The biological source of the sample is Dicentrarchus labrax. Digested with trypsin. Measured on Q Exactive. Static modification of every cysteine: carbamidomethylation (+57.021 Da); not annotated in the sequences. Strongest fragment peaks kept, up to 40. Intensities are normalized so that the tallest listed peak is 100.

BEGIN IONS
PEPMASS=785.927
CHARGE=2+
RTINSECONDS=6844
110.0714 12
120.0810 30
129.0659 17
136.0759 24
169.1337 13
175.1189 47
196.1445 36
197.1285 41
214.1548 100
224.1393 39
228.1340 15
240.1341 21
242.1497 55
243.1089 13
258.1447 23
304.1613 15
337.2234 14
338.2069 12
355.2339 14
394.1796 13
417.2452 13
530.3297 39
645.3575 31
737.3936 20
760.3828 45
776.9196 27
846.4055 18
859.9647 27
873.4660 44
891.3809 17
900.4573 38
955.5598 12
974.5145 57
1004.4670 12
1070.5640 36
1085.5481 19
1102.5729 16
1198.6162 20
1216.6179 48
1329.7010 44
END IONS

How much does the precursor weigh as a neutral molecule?
Mass (neutral) 1569.839 Da, computed as (m/z − 1.00728) × 2.

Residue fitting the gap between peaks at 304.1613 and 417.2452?
The two peaks differ by 113.0839; this matches leucine or isoleucine (L/I), residue mass 113.0841.

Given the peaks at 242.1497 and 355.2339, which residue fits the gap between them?
They sit 113.0842 apart, and that matches leucine or isoleucine (L/I) (residue mass 113.0841).

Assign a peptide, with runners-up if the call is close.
{"QIINQTIDDIIER": "almost certain"}

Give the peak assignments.
y1 (175.1189), a2 (214.1548), b2-H2O (224.1393), int IN (228.1340), b2 (242.1497), int NQ (243.1089), y2 (304.1613), b3-H2O (337.2234), b3-NH3 (338.2069), b3 (355.2339), y3 (417.2452), y4 (530.3297), y5 (645.3575), y6 (760.3828), prec-H2O^2 (776.9196), y7 (873.4660), y8 (974.5145), y9-NH3 (1085.5481), y9 (1102.5729), y10-H2O (1198.6162), y10 (1216.6179), y11 (1329.7010)

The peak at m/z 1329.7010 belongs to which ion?
mz=1329.7010; ion=y11; description=the last 11 residues (INQTIDDIIER), charge 1+

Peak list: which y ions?
y1, y2, y3, y4, y5, y6, y7, y8, y9, y10 and y11.

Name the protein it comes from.
Presequence protease, mitochondrial (pitrm1, A0A8C4IBN6), residues 404 to 416.

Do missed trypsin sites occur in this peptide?
Missed cleavages: none.